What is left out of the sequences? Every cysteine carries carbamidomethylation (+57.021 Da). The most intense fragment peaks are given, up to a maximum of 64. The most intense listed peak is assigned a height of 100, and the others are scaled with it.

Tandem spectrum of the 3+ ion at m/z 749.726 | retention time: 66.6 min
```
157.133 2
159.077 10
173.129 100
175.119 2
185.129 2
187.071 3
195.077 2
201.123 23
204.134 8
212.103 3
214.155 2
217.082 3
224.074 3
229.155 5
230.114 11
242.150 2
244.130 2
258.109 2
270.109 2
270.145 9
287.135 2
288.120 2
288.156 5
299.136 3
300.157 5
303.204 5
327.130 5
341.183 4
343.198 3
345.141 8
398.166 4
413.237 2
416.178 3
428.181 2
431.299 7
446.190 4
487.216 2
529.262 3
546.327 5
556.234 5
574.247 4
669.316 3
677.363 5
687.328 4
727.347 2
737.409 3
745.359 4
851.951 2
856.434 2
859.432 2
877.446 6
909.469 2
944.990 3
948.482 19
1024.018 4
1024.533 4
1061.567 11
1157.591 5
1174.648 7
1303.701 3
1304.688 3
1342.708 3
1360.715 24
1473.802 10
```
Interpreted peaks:
173.129	a2
1360.715	y13
201.123	b2
948.482	y9
230.114	internal TQ
1061.567	y10
159.077	internal SA
1473.802	y14
270.145	b3-H2O
345.141	internal DTQ
204.134	y2
431.299	y4
1174.648	y11
877.446	y8
288.156	b3
303.204	y3
546.327	y5
300.157	internal IGE
677.363	y6
327.130	internal DTQ-H2O
341.183	b4-H2O
1024.018	y20 2+
217.082	internal DT
343.198	internal TQI
212.103	internal TQ-H2O
737.409	y14 2+
416.178	internal ADTQ
944.990	y18 2+
187.071	internal AD
1342.708	y13-H2O
1303.701	y12
244.130	internal DK
270.109	internal ADT-H2O
909.469	y17 2+
413.237	internal IGEL
242.150	internal QI
288.120	internal ADT
851.951	y16 2+
258.109	internal AAD
859.432	y8-H2O
185.129	internal IA
214.155	internal QI-CO
157.133	internal IA-CO
Peptide call: SISAADTQIGELIAEAMDKVGK
ID confidence: 0.99
PTMs: none | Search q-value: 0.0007 | Cleavage: one end was not made by the enzyme | Order not fixed by the main ion series: S1-I2, T7-Q8, E15-A16, G21-K22

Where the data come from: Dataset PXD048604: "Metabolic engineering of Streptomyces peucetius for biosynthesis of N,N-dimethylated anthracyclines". The sample was taken from Streptomyces peucetius subsp. caesius. Digested with trypsin. Fragmentation: HCD; instrument: Q Exactive HF.